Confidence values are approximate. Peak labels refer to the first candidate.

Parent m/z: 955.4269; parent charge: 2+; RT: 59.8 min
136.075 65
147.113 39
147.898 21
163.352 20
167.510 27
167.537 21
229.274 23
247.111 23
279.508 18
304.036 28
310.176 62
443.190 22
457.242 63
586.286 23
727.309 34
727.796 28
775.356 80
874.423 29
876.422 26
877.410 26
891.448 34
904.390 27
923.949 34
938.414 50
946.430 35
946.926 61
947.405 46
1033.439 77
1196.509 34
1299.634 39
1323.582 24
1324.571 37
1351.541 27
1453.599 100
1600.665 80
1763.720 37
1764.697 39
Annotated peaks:
ion	m/z
imm. Y	136.08
y1+	147.11
y2+	310.18
y3+	457.24
y4+	586.29
b12++	727.31
b7+	775.36
y6+	877.41
b8+	904.39
precursor-H2O++	946.43
precursor-NH3++	946.93
b9+	1033.44
b10+	1196.51
b11+	1324.57
b12+	1453.60
b13+	1600.67
b14+	1763.72
Candidate: N[+0.9840]KSEISDEEYQEFYK [very strong, 98%]
Mods: deamidation on N1 | Elemental formula: C84H120N18O33 | Share of listed intensity explained: 60% | Bond coverage: 8 of 14 | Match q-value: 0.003 | Protein: Chaperone protein HtpG (htpG, A0A7T8ED98) | Residues: 246-260 | Precursor neutral mass: 1908.839 Da | Order not shown by the fragments: N1-D7

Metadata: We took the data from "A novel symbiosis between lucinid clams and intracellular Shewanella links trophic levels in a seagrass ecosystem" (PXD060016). Metaproteomic study of gill tissue from the lucinid clam Loripes orbiculatus collected in intertidal seagrass meadows at two sites, characterising the sulfur-oxidizing symbiont and a novel intracellular Shewanella symbiont. Twenty specimens (10 per site) were analysed. The sample was digested using trypsin. Instrument and fragmentation method: Q Exactive HF, HCD.